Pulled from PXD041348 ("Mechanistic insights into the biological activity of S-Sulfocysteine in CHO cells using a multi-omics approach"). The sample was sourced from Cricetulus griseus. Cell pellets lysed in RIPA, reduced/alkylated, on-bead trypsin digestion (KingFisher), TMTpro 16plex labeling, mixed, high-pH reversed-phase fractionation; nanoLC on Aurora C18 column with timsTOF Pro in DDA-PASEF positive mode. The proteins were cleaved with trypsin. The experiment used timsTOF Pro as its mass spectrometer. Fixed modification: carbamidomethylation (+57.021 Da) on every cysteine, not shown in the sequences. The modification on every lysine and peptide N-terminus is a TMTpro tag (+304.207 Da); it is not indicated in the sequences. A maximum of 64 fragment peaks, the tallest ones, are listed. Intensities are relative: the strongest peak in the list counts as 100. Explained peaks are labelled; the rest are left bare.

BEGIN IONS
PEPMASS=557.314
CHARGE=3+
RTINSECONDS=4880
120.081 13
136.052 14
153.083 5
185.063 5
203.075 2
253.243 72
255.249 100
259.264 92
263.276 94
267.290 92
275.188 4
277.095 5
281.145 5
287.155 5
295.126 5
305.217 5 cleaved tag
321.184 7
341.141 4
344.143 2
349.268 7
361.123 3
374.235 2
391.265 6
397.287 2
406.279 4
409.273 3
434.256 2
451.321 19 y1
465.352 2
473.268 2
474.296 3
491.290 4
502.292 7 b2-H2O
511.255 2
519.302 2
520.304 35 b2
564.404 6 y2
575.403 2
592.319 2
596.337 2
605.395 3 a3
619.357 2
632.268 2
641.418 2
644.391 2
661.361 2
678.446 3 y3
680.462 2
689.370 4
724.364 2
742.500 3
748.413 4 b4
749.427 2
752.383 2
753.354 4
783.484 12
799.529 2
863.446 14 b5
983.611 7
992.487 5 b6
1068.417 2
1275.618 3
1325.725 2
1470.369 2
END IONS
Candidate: SQLDDENLK, 90%
Modified residues: only the fixed ones
Bond coverage: 6 of 8